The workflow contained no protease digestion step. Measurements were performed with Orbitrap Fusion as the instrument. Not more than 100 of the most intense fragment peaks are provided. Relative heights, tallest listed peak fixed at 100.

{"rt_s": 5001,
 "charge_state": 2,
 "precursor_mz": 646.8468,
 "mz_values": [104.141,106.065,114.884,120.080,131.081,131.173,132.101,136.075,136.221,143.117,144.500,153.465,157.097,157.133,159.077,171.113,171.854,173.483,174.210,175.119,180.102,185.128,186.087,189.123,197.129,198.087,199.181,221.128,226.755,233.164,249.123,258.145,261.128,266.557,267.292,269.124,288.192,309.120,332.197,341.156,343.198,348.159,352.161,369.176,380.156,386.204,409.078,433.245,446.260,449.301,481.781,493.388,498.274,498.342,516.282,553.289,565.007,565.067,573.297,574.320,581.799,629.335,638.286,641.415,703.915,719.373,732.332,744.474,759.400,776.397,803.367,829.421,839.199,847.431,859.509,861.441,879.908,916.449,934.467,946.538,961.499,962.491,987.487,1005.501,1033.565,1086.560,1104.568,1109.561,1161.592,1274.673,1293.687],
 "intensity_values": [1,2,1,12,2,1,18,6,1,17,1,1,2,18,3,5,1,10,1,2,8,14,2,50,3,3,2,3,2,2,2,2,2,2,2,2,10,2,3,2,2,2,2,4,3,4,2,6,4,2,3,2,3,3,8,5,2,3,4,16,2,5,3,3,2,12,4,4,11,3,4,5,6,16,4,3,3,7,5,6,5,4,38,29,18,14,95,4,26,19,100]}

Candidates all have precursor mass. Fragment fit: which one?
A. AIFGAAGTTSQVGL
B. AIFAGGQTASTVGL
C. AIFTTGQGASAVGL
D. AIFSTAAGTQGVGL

Option C: AIFTTGQGASAVGL. Series b and y, matched ions: 9 for A, 9 for B, 17 for C and 11 for D.

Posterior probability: 99%
What each peak is: imm(F) at 120.080, int(TG-CO) at 131.081, y1 at 132.101, int(VG) at 157.097, a2 at 157.133, int(TG) at 159.077, y2-H2O at 171.113, b2 at 185.128, int(GQ) at 186.087, y2 at 189.123, int(FT-CO) at 221.128, int(FT) at 249.123, int(SAV) at 258.145, y3 at 288.192, b3 at 332.197, b4 at 433.245, y5 at 446.260, b5-H2O at 516.282, y7 at 574.320, b7 at 719.373, y9 at 759.400, b8 at 776.397, b9-H2O at 829.421, b9 at 847.431, b10-H2O at 916.449, b10 at 934.467, y11 at 961.499, b11-H2O at 987.487, b11 at 1005.501, b12-H2O at 1086.560, b12 at 1104.568, b13 at 1161.592